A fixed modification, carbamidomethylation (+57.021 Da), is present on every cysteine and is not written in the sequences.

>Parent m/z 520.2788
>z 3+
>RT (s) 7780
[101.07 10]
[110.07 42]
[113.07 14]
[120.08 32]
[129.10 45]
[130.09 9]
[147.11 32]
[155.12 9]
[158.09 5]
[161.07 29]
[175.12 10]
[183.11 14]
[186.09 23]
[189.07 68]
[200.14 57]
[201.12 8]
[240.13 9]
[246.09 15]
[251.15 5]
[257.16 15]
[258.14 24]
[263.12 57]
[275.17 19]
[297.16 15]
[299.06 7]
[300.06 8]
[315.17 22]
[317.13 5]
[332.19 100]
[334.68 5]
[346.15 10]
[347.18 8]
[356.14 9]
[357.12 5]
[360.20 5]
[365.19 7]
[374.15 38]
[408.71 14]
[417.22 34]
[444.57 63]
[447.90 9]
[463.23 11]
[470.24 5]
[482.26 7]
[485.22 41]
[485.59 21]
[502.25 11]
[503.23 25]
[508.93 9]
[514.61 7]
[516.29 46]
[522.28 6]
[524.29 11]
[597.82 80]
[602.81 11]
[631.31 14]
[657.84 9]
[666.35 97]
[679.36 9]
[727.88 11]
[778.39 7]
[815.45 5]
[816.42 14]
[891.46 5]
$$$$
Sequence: NLHFRLFDVGGQR
Chance of being right: 99%
Protein match: Guanine nucleotide-binding protein G(o) subunit alpha (GNAO1, P09471)
Protein positions: 194-206
Taxon: Homo sapiens
Precursor neutral mass: 1557.815 Da
Residues whose order the peaks leave open: G11-Q12
Matched peaks: y_1 (175.12), y_3 (360.20), y_4 (417.22), y_5 (516.29), y_6 (631.31), y_7 (778.39), y_8 (891.46), y_9^2 (524.29), y_10^2 (597.82), y_11^2 (666.35), y_11^3 (444.57), y_12^3 (482.26), b_3 (365.19), b_5^2 (334.68), b_8^2 (522.28), y_1-17 (158.09), y_11-17^2 (657.84), b_3-18 (347.18), a_2 (200.14), precursor-17^3 (514.61), imm(Q) (101.07), imm(H) (110.07), imm(F) (120.08)

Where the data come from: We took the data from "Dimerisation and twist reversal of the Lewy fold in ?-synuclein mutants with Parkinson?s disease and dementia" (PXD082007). Species of origin: Homo sapiens. Protein cleavage by trypsin. Fragmentation mode: HCD.